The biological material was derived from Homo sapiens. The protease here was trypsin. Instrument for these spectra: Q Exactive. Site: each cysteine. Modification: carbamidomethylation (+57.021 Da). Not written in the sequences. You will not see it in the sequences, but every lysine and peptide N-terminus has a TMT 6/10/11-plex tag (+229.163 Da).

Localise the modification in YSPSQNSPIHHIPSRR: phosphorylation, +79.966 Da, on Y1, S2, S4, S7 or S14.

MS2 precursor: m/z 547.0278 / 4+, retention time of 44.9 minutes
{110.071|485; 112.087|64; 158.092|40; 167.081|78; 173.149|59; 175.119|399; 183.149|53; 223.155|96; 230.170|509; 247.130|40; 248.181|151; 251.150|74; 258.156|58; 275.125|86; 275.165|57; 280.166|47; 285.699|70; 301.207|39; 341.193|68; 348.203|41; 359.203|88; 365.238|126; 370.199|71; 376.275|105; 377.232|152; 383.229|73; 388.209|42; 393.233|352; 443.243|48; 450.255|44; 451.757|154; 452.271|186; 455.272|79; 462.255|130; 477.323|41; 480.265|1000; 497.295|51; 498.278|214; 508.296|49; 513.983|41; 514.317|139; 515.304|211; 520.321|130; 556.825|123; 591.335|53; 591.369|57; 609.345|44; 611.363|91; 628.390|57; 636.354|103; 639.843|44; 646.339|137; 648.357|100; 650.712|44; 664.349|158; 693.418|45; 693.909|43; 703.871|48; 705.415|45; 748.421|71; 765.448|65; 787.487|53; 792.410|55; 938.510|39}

When tested against b(4) at 664.349 and b(5) at 792.410, the placement at S7 holds and the placement at S4 does not. b(2) at 480.265, b(4) at 664.349 and b(5) at 792.410 can be explained by S7 but not by S2. Take b(1) at 393.233, b(2) at 480.265 and b(4) at 664.349: this evidence fits S7 and not Y1. With the modification at S7, the peptide reads YSPSQNS[+79.9663]PIHHIPSRR.

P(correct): 0.99
Interpreted peaks:
immonium H	110.071
immonium R-NH3	112.087
y(1)-NH3	158.092
y(1)	175.119
int(IH-CO)	223.155
intact tag	230.170
int(HH-CO)	247.130
int(IH)	251.150
y(4)++	258.156
int(HH)	275.125
int(PSR)	341.193
int(PIH)	348.203
a(1)	365.238
y(6)++	383.229
int(IHH)	388.209
b(1)	393.233
y(7)-NH3++	443.243
y(7)++	451.757
a(2)	452.271
b(2)-H2O	462.255
b(2)	480.265
y(4)-H2O	497.295
y(4)-NH3	498.278
y(8)++	508.296
y(4)	515.304
y(9)++	556.825
y(10)-H3PO4++	591.335
y(5)-NH3	611.363
y(5)	628.390
a(4)	636.354
b(4)-H2O	646.339
y(11)-H3PO4++	648.357
b(4)	664.349
y(6)-NH3	748.421
y(6)	765.448
b(5)	792.410